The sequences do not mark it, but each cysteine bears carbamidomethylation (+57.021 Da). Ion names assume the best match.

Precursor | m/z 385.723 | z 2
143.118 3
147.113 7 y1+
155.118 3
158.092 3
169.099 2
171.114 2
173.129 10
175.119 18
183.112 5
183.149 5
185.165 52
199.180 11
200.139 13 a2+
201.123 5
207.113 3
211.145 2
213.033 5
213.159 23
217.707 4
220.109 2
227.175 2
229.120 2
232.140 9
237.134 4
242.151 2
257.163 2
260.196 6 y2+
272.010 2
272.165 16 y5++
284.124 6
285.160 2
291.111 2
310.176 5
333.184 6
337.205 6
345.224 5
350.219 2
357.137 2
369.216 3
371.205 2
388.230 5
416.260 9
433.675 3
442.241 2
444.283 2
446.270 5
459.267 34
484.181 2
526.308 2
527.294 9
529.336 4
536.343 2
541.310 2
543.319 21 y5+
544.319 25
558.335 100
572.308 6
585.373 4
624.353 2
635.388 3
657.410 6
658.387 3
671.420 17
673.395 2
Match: NLPADIK (prob. 0.85)
Elemental formula: C34H59N9O11; Calculated mass: 769.4334 Da; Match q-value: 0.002; Protein: Pre-mRNA-splicing factor 18 (PRPF18, Q2HJ41); Location: 241-247

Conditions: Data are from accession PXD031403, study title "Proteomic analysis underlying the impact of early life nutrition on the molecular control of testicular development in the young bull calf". Species of origin: Bos taurus. Holstein bull calves were fed a high or moderate plane of nutrition for the first 12 weeks of life. Testes parenchyma proteomes were compared to see how early life nutrition affects testicular development. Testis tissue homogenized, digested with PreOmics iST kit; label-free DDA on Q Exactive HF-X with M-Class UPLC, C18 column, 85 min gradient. Recorded for this sample: material: testes parenchyma. Protease used: trypsin. The method of fragmentation was HCD.